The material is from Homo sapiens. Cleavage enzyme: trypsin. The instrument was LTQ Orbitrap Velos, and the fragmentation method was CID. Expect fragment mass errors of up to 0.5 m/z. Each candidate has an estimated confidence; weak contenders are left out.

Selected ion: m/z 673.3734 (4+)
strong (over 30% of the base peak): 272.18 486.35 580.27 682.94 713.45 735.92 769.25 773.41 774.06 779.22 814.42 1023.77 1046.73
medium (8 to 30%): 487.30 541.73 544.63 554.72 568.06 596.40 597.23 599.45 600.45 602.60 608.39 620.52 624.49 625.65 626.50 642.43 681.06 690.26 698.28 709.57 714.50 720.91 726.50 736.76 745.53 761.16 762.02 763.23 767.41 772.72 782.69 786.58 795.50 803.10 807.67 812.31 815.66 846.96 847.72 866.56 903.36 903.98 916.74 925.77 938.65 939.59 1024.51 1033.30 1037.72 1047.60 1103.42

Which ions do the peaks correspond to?
272.18 = y2; 486.35 = y4; 713.45 = y7; 814.42 = y8; 779.22 = y22^3; 812.31 = b7; 846.96 = b15^2; 1046.73 = b20^2; 1103.42 = b21^2; 681.06 = b12-H2O^2; 774.06 = b14-H2O^2; 1037.72 = b20-H2O^2; 599.45 = y5 or y12^2; 487.30 = y4 M+1

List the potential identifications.
ELIPTEEALRLLDAQLATGGIVDPR 0.99

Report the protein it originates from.
Plectin (PLEC, Q15149), residues 3926 to 3950.